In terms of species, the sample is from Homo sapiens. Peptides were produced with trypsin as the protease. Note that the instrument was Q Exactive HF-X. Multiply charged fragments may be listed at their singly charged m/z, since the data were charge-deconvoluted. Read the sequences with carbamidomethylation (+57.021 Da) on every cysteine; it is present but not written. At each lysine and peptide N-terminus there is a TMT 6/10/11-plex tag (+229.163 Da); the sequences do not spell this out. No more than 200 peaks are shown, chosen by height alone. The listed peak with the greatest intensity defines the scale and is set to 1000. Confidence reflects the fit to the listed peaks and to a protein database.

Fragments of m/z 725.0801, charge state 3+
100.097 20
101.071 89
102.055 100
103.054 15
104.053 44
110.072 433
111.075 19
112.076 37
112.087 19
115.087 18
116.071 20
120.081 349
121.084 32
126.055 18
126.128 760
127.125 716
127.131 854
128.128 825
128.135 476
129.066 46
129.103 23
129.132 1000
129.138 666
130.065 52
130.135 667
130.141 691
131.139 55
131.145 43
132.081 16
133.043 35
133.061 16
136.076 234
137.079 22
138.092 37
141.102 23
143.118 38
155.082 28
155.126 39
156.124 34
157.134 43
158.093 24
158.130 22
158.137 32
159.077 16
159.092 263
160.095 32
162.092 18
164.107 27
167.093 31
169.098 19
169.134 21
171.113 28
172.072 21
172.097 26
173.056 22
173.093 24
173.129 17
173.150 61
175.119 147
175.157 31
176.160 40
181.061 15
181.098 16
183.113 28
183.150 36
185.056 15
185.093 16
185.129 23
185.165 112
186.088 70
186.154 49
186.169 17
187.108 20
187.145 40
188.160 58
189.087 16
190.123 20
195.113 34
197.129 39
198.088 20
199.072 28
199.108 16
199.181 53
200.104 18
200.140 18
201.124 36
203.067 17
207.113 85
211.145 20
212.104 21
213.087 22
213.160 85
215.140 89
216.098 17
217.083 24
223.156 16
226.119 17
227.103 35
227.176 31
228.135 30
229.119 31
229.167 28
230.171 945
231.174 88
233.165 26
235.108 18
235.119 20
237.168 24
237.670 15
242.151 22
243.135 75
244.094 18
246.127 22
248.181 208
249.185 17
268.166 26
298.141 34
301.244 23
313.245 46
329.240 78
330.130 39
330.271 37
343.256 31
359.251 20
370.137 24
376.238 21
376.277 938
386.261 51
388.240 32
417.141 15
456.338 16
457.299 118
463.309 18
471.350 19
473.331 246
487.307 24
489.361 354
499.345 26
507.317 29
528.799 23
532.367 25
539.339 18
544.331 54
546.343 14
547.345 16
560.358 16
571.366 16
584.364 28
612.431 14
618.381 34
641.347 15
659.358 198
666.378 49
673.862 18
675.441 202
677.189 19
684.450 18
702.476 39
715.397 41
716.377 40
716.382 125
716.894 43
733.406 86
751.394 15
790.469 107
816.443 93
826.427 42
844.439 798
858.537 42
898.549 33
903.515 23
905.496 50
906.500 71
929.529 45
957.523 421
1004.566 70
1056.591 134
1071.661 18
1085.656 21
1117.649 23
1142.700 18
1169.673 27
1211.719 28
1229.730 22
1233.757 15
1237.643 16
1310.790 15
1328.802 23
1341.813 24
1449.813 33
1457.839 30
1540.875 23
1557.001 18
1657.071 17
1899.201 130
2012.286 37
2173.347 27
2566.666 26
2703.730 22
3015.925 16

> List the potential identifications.
#1 VQSDGQIVLVDDWIK, confident, 99%

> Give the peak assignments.
m/z 101.071: imm(Q)
m/z 126.128: tag reporter
m/z 127.125: tag reporter
m/z 127.131: tag reporter
m/z 128.128: tag reporter
m/z 128.135: tag reporter
m/z 129.132: tag reporter
m/z 129.138: tag reporter
m/z 130.135: tag reporter
m/z 130.141: tag reporter
m/z 131.139: tag reporter
m/z 131.145: tag reporter
m/z 159.092: imm(W)
m/z 160.095: imm(W) M+1
m/z 230.171: cleaved tag
m/z 231.174: cleaved tag M+1
m/z 301.244: a1
m/z 329.240: b1
m/z 330.130: VDD internal
m/z 359.251: y1-17
m/z 376.277: y1
m/z 417.141: DDW internal
m/z 457.299: b2
m/z 471.350: y2-18
m/z 489.361: y2
m/z 544.331: b3
m/z 641.347: b4-18
m/z 659.358: b4
m/z 675.441: y3
m/z 716.377: b5
m/z 790.469: y4
m/z 816.443: a6
m/z 826.427: b6-18
m/z 844.439: b6
m/z 905.496: y5
m/z 929.529: a7
m/z 957.523: b7
m/z 1004.566: y6
m/z 1056.591: b8
m/z 1117.649: y7
m/z 1169.673: b9

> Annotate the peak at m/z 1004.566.
That's y6 at m/z 1004.566, in other words the last 6 residues (VDDWIK), charge 1+.

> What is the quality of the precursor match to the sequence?
With a calculated m/z of 725.0805, the error comes to -0.5 ppm.

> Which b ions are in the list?
b1, b2, b3, b4, b5, b6, b7, b8 and b9.